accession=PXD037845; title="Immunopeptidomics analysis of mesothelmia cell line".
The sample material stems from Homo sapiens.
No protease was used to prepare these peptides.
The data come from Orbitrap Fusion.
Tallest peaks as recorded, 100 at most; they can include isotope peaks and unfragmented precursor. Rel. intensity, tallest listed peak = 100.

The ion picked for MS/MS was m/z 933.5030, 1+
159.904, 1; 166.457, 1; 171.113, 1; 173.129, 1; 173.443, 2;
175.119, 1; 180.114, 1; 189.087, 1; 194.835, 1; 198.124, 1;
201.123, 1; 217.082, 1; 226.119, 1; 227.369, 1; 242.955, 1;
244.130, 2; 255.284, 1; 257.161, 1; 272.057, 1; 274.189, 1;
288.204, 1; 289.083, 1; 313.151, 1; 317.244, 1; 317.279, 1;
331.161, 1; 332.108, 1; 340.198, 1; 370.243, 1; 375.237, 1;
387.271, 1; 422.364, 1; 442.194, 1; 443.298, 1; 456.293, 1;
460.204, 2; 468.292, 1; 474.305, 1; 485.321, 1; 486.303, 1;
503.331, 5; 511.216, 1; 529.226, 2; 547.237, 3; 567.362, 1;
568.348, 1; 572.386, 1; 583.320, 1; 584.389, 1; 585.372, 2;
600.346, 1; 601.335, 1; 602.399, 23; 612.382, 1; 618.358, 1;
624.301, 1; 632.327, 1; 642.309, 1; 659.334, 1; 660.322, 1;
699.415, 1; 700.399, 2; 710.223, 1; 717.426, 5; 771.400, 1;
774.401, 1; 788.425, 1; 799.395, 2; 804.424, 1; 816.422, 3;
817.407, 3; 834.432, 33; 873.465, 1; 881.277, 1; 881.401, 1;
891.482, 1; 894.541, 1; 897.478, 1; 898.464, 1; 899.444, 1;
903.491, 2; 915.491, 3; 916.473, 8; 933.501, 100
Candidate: SEDKSIRV [99%]
Modifications: none
Molecular formula: C38H68N12O15
Monoisotopic mass: 932.4927 Da
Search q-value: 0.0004
Organism: Homo sapiens
Order taken from the database: S1-E2
What each peak is:
int SI-CO	173.129
a2	189.087
int SI	201.123
b2	217.082
int DK	244.130
y2	274.189
int DKS-H2O	313.151
int DKS	331.161
b3	332.108
y3	387.271
b4-H2O	442.194
y4-H2O	456.293
b4	460.204
y4	474.305
int KSIR	485.321
b5-H2O	529.226
b5	547.237
y5-H2O	584.389
y5-NH3	585.372
y5	602.399
a6	632.327
b6-H2O	642.309
b6	660.322
y6-H2O	699.415
y6-NH3	700.399
y6	717.426
a7	788.425
b7-NH3	799.395
b7	816.422
p-H2O	915.491
p-NH3	916.473
p	933.501